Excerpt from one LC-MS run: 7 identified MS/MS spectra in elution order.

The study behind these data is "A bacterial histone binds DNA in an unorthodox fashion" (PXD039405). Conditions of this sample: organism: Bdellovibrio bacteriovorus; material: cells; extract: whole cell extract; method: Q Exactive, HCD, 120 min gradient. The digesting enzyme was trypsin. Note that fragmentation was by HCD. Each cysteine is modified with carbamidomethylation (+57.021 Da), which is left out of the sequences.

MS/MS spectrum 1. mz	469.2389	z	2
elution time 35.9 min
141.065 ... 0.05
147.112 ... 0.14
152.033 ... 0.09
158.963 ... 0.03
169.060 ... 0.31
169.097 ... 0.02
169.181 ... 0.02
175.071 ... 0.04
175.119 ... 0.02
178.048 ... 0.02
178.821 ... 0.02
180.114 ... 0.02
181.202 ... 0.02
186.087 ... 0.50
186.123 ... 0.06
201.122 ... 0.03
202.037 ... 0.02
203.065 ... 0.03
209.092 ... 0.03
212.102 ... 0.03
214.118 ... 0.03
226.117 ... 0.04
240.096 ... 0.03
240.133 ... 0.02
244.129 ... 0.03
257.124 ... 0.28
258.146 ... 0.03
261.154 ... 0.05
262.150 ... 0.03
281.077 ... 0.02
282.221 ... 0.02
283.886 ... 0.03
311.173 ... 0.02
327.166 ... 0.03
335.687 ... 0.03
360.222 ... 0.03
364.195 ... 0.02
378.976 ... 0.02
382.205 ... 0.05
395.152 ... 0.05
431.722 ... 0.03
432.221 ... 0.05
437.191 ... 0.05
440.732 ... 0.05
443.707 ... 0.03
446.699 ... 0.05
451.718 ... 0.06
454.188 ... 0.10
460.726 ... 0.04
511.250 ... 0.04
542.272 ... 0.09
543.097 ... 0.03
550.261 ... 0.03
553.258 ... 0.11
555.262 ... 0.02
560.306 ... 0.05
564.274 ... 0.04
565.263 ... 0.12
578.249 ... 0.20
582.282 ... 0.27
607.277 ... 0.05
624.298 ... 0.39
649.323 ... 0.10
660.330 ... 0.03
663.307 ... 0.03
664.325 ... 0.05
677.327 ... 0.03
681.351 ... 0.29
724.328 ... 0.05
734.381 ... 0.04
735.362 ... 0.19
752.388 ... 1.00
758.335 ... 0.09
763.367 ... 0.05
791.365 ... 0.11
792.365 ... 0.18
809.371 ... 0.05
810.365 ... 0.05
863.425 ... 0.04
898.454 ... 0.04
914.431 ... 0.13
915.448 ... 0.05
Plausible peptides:
1) GQAVAEVNK with a sodium ion in place of a proton (+21.982 Da) (unlocalised), probability 0.90
Matched peaks: y1 (147.112) | b2-NH3 (169.060) | b2 (186.087) | internal VN-CO (186.123) | internal VN (214.118) | b3-NH3 (240.096) | y2-NH3 (244.129) | b3 (257.124) | y2 (261.154) | y3 (360.222) | y8-H2O^2 (431.722) | y8^2 (440.732) | parent-NH3^2 (460.726) | y4 (511.250) | a6 (550.261) | y5-H2O (564.274) | y5-NH3 (565.263) | b6 (578.249) | y5 (582.282) | a7 (649.323) | y6-NH3 (664.325) | b7 (677.327) | y6 (681.351) | y7-H2O (734.381) | y7-NH3 (735.362) | y7 (752.388) | a8 (763.367) | b8 (791.365) | y8-NH3 (863.425)

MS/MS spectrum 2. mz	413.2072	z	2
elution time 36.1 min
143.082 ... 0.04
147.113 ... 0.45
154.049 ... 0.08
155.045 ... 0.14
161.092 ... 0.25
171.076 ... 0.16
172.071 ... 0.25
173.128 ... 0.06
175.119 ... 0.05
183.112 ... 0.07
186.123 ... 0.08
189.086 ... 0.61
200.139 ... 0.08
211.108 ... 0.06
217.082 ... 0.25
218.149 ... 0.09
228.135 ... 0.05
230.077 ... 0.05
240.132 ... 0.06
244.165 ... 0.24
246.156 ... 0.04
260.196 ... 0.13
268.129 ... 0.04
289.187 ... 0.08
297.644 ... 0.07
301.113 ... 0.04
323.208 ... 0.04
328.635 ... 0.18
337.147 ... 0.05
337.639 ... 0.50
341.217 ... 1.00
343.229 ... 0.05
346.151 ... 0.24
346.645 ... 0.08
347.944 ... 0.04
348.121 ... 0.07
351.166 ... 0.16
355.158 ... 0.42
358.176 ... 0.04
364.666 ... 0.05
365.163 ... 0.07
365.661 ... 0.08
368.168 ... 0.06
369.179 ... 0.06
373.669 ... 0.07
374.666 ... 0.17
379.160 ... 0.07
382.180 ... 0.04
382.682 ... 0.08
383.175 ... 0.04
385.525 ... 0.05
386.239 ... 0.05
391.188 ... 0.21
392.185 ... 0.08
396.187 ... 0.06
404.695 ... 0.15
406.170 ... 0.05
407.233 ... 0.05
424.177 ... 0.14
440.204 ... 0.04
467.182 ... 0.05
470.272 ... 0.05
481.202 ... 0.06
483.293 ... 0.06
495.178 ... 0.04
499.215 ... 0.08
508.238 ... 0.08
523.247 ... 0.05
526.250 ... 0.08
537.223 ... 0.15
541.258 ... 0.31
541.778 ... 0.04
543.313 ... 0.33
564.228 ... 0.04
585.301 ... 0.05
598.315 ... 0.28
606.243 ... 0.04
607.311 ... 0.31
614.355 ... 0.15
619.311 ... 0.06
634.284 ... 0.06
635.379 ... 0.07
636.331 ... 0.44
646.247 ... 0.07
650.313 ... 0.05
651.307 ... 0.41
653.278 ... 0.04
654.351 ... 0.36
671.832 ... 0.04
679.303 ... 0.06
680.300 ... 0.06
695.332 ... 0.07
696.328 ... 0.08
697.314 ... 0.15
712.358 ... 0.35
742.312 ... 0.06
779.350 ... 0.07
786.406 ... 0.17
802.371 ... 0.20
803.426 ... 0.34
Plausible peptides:
1) GNLTEAAK plus a sodium ion in place of a proton (+21.982 Da), site not determined, probability 0.90
Matched peaks: y1 (147.113) | b2-NH3 (155.045) | b2 (172.071) | y2-H2O (200.139) | y2 (218.149) | b3-NH3 (268.129) | y3 (289.187) | b4-NH3 (369.179) | parent-NH3^2 (404.695) | y4 (440.204) | y5-H2O (523.247) | b5 (537.223) | y5 (541.258) | y6-H2O (636.331) | a7 (651.307) | y6 (654.351) | b7 (679.303)

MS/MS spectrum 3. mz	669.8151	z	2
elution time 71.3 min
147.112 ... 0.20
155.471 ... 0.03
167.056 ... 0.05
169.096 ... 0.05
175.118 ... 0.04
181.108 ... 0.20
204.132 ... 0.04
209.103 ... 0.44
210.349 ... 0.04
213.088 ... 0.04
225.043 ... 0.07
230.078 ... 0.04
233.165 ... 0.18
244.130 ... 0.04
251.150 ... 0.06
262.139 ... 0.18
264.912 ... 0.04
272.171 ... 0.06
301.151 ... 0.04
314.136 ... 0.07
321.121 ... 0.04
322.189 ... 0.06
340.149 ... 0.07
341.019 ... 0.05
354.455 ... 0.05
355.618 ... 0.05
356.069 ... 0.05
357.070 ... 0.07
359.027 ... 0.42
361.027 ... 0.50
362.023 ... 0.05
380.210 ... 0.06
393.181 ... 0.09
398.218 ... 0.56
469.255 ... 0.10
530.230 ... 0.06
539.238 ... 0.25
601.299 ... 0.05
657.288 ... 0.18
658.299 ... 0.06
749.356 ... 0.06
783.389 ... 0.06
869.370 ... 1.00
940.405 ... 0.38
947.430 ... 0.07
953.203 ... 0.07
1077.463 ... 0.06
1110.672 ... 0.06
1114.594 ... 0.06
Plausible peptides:
1) FLHAPDTYMDK selected as M+1, probability 0.99
Matched peaks: y1 (147.112) | internal AP (169.096) | internal HA-CO (181.108) | internal HA (209.103) | internal PD (213.088) | a2 (233.165) | y2-H2O (244.130) | internal LH (251.150) | y2 (262.139) | internal PDT (314.136) | internal LHA (322.189) | b3-H2O (380.210) | y3 (393.181) | b3 (398.218) | b4 (469.255) | y9-H2O^2 (530.230) | y9^2 (539.238) | y5 (657.288) | y7 (869.370) | y8 (940.405) | y9 (1077.463)

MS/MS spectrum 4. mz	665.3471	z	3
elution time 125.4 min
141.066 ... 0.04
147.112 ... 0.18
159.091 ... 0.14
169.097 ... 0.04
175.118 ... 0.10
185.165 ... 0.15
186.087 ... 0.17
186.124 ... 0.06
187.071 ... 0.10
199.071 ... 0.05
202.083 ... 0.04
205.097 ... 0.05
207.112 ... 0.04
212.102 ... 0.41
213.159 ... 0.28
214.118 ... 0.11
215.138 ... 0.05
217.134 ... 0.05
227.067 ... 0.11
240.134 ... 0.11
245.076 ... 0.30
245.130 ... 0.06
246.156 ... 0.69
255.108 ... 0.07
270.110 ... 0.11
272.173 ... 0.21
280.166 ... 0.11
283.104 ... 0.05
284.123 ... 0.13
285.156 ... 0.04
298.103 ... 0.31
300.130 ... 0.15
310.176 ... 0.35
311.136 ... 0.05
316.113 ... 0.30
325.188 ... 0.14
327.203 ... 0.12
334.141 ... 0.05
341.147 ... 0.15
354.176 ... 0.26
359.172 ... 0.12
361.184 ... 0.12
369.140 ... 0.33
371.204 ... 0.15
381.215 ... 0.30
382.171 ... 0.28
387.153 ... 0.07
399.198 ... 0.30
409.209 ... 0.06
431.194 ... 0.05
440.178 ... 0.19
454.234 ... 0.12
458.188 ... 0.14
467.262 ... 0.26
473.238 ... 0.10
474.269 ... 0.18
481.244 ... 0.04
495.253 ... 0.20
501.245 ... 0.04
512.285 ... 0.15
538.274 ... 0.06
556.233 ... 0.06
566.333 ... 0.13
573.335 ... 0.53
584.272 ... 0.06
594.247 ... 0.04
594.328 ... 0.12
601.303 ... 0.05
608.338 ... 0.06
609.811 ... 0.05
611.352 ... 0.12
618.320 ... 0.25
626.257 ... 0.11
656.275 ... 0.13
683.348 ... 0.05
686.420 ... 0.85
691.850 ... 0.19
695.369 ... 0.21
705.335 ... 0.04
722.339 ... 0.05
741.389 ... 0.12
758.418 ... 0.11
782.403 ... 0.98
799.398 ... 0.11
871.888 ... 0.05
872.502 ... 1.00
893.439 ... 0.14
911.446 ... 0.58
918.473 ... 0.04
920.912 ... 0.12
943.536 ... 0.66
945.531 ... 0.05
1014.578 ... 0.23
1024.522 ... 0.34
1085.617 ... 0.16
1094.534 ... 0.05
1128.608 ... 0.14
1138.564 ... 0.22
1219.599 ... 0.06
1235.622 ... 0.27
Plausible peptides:
1) GGANVLVFPNLESSNIAYK selected as M+1, probability 0.90
Matched peaks: y1 (147.112) | b3 (186.087) | b4-NH3 (283.104) | internal ANV (285.156) | b4 (300.130) | y2 (310.176) | internal PNL (325.188) | internal NVL (327.203) | internal FPN (359.172) | a5 (371.204) | y3 (381.215) | b5-NH3 (382.171) | b5 (399.198) | b6-NH3 (495.253) | b6 (512.285) | b7-NH3 (594.328) | y5 (608.338) | y11-NH3^2 (609.811) | b7 (611.352) | y11^2 (618.320) | y12-NH3^2 (683.348) | y12^2 (691.850) | y6 (695.369) | y13^2 (741.389) | b8 (758.418) | y7 (782.403) | y8-H2O (893.439) | y8 (911.446) | y9 (1024.522) | y10 (1138.564) | y11 (1235.622)

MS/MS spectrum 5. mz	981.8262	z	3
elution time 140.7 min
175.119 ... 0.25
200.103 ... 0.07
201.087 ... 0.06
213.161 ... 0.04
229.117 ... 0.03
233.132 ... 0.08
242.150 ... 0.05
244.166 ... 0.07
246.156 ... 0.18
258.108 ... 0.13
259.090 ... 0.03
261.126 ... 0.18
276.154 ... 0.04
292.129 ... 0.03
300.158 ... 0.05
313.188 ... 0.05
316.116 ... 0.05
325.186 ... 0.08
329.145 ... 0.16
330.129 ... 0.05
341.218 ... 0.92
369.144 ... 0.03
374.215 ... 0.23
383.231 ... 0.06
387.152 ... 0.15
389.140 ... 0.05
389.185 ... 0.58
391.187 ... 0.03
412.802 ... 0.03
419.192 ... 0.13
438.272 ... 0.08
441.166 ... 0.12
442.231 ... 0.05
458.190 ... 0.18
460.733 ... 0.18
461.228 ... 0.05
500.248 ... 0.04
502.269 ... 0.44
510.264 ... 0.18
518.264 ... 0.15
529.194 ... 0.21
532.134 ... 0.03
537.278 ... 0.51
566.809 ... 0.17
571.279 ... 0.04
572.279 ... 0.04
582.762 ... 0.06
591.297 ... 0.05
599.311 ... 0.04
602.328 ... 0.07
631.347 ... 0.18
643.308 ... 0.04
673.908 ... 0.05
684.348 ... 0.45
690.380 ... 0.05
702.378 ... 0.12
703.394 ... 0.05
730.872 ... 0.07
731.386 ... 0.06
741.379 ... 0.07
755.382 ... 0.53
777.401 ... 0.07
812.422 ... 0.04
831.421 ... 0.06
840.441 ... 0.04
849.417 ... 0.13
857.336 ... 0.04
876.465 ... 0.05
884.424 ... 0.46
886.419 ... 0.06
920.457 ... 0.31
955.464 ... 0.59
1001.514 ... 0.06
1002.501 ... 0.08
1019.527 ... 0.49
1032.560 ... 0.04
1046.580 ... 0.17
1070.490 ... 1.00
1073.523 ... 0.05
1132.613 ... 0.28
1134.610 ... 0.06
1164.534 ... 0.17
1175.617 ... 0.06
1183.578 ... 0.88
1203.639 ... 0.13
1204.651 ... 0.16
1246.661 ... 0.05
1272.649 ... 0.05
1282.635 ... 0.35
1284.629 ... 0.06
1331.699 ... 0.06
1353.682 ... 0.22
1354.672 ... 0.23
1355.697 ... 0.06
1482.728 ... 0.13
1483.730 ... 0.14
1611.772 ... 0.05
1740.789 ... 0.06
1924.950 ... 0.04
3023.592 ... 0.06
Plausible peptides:
1) M(+15.99)LQLPSYAVLAQEEAVLDAEAFYQAR selected as M+1, probability 0.99
Matched peaks: y1 (175.119) | internal AQ (200.103) | internal EA (201.087) | internal VL (213.161) | internal LD (229.117) | a2 (233.132) | internal LQ (242.150) | y2 (246.156) | internal QE (258.108) | internal EE (259.090) | b2 (261.126) | internal YQ (292.129) | internal EAV (300.158) | internal LAQ (313.188) | internal DAE (316.116) | b3-CH4SO (325.186) | internal AQE (329.145) | internal EEA (330.129) | y3 (374.215) | internal QEE (387.152) | b3 (389.185) | internal PSYA (419.192) | b4-CH4SO (438.272) | internal LAQE (442.231) | internal AQEE (458.190) | b4 (502.269) | internal PSYAV (518.264) | y4 (537.278) | b5 (599.311) | internal PSYAVL (631.347) | y5 (684.348) | y6 (755.382) | b7-H2O (831.421) | b7 (849.417) | y7 (884.424) | b8 (920.457) | y8 (955.464) | b9-H2O (1001.514) | b9-NH3 (1002.501) | b9 (1019.527) | y9 (1070.490) | b10 (1132.613) | y10 (1183.578) | b11 (1203.639) | b11 M+1 (1204.651) | y11 (1282.635) | b12 (1331.699) | y12 (1353.682) | y13 (1482.728) | y13 M+1 (1483.730) | y14 (1611.772)

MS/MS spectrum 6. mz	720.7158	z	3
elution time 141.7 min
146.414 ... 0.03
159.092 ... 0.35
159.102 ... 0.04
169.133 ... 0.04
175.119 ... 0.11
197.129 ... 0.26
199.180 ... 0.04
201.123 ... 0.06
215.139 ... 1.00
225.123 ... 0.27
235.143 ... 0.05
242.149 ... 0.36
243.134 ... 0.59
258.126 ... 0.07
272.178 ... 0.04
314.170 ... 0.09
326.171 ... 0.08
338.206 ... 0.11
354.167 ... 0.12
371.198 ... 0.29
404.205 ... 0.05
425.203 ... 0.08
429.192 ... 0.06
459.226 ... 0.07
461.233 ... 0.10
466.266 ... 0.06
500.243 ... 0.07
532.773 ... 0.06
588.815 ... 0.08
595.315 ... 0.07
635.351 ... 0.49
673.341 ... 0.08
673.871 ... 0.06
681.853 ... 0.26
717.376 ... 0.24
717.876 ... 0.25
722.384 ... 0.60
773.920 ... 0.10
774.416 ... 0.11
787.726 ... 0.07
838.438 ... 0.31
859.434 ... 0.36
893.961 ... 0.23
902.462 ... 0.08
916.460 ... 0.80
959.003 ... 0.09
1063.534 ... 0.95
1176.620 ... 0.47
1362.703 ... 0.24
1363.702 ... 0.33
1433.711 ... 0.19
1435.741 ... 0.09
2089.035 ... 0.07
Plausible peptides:
1) ELLQELAWLFGHSPYLSR selected as M+1, probability 0.99
Matched peaks: imm W (159.092) | y1 (175.119) | internal LS (201.123) | a2 (215.139) | b2-H2O (225.123) | internal LQ (242.149) | b2 (243.134) | internal AW (258.126) | internal ELA (314.170) | b3-H2O (338.206) | b4-H2O (466.266) | y10^2 (588.815) | b5-H2O (595.315) | y5 (635.351) | y11-NH3^2 (673.341) | y11^2 (681.853) | y12^2 (717.376) | y12^2 M+1 (717.876) | y6 (722.384) | y13^2 (773.920) | y13^2 M+1 (774.416) | y14^2 (838.438) | y7 (859.434) | y15-NH3^2 (893.961) | y15^2 (902.462) | y8 (916.460) | y16^2 (959.003) | y9 (1063.534) | y10 (1176.620) | y11 (1362.703) | y11 M+1 (1363.702) | y12 (1433.711)

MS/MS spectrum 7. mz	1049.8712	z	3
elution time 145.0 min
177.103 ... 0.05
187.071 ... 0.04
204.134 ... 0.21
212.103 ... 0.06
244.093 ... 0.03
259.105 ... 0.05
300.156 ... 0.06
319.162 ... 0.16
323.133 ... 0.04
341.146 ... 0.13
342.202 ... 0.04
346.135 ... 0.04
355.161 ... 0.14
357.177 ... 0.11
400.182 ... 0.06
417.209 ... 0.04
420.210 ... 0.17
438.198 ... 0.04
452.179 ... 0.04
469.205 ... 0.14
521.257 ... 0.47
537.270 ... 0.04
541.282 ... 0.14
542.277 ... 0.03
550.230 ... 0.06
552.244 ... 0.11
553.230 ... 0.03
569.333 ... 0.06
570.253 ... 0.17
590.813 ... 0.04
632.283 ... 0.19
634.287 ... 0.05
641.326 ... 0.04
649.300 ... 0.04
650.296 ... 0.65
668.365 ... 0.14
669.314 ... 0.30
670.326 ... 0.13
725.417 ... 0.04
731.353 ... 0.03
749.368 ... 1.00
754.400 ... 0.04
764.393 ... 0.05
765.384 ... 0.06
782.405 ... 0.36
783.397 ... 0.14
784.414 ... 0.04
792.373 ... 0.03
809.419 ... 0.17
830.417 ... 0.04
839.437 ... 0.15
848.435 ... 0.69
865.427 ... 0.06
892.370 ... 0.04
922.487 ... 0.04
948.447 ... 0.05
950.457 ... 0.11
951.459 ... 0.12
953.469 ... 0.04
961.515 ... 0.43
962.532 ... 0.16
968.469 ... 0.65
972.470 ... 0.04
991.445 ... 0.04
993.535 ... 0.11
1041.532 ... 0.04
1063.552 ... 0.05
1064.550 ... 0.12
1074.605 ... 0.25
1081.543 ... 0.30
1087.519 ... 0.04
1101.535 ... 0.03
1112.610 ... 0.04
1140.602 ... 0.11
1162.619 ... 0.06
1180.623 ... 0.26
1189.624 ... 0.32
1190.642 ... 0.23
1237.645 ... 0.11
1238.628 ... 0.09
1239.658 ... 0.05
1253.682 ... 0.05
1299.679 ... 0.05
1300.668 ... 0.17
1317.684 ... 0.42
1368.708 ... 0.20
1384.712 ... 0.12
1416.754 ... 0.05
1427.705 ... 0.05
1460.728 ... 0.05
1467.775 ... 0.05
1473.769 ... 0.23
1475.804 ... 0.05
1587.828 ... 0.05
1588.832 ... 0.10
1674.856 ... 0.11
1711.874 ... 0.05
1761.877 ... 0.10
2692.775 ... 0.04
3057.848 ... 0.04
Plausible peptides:
1) NPEQTVLGEIVGFSSNGVQDLLVVETTDGK selected as M+2, probability 0.99
Matched peaks: internal GE (187.071) | y2 (204.134) | b2 (212.103) | internal QD (244.093) | internal SNG (259.105) | internal LGE (300.156) | y3 (319.162) | b3-H2O (323.133) | b3 (341.146) | internal EIV (342.202) | internal SSNG (346.135) | internal PEQ (355.161) | internal QDL (357.177) | internal GVQD (400.182) | y4 (420.210) | b4-NH3 (452.179) | b4 (469.205) | y5 (521.257) | b5-H2O (552.244) | b5-NH3 (553.230) | b5 (570.253) | y6-H2O (632.283) | a6 (641.326) | y6 (650.296) | internal PEQTVL (668.365) | b6 (669.314) | y7-H2O (731.353) | y7 (749.368) | b7-H2O (764.393) | b7-NH3 (765.384) | b7 (782.405) | y8-H2O (830.417) | b8 (839.437) | y8 (848.435) | b9-H2O (950.457) | b9-H2O M+1 (951.459) | y9 (961.515) | b9 (968.469) | b10-H2O (1063.552) | b10-H2O M+1 (1064.550) | y10 (1074.605) | b10 (1081.543) | b11-H2O (1162.619) | b11 (1180.623) | y11 (1189.624) | b12 (1237.645) | y12-H2O (1299.679) | y12-NH3 (1300.668) | y12 (1317.684) | b13 (1384.712) | y13 (1416.754) | y14 (1473.769) | y15 (1587.828) | y15 M+1 (1588.832) | y16 (1674.856) | y17 (1761.877)